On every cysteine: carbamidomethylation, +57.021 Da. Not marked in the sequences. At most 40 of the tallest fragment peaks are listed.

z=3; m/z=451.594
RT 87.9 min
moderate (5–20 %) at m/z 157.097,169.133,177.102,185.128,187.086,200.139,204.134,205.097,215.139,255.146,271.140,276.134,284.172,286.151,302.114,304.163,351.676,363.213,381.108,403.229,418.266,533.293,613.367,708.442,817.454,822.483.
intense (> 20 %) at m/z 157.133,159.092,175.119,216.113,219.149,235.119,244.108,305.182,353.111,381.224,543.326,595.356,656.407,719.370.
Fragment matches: 284.172 y(2), 381.224 y(3), 595.356 y(5), 708.442 y(6), 822.483 y(7), 276.134 b(3), 363.213 y(3)-H2O, 403.229 y(7)-NH3++, 271.140 internal GVN, 304.163 internal GFV
Top candidate: AGFVGVNITIPHK (almost certain)
Formula: C63H101N17O16 | Residues the ladder does not order: A1-F3, V4-V6, T9-I10, H12-K13
Likely also present: AIWDITGK, 2+, precursor 452.25. Ions: 185.128 b(2), 204.134 y(2), 305.182 y(3), 418.266 y(4), 533.293 y(5), 719.370 y(6)

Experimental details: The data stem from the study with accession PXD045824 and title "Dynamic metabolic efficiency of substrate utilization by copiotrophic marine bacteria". The study covers Alteromonas macleodii and Ruegeria pomeroyi DSS-3. Conditions of this sample: strain: DSS-3; material: cells; medium: glucose + acetate. The peptides come from proteins digested with trypsin. The data come from Orbitrap Fusion.